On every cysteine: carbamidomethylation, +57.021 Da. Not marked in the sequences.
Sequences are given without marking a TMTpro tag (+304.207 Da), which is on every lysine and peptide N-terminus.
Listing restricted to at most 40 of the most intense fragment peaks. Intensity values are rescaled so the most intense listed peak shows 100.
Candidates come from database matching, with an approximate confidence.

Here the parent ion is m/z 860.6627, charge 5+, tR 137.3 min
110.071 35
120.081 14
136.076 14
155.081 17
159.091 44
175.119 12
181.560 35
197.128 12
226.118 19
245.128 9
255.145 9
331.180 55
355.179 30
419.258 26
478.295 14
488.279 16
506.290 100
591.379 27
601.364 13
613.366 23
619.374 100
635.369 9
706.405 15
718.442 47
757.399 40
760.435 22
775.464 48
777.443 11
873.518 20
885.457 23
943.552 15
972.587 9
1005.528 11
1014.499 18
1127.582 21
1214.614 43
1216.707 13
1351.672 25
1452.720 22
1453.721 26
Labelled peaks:
175.119,y1 +R
757.399,y6
885.457,y7 +Q
1014.499,y8 +E
1127.582,y9 +L
1214.614,y10 +S
1351.672,y11 +H
1452.720,y12 +T
419.258,b1 +N
506.290,b2 +S
619.374,b3 +L
718.442,b4 +V
775.464,b5 +G
943.552,b7 +PA
255.145,y2-NH3
488.279,b2-H2O
601.364,b3-H2O
478.295,a2
591.379,a3
155.081,int(GP)
197.128,int(PV)
226.118,int(QP)
355.179,int(PAW)
110.071,immonium H
120.081,immonium F
136.076,immonium Y
159.091,immonium W
1453.721,y12 M+1
Putative IDs:
1. NSLVGPAWQTGLHHLAGPVYIFAITHSLEQPWTTPR: 90%
PTMs: only the fixed ones
Molecular formula: C194[13C]7H301N51[15N]2O52
Precursor mass error: +1.3 ppm
Explained intensity: 78%
From protein: TELO2-interacting protein 2 (TTI2, Q6NXR4)
Residues: 132-167
Species: Homo sapiens
Neutral mass: 4298.277 Da

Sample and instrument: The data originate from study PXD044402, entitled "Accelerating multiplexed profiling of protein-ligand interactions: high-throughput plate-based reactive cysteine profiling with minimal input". Species: Homo sapiens. Sample details: strain: HEK293T; material: cell lysate; extract: DBIA-labelled cysteine peptides, streptavidin enrichment. Peptides were generated by digestion with trypsin. Instrument = Orbitrap Eclipse; fragmentation = HCD.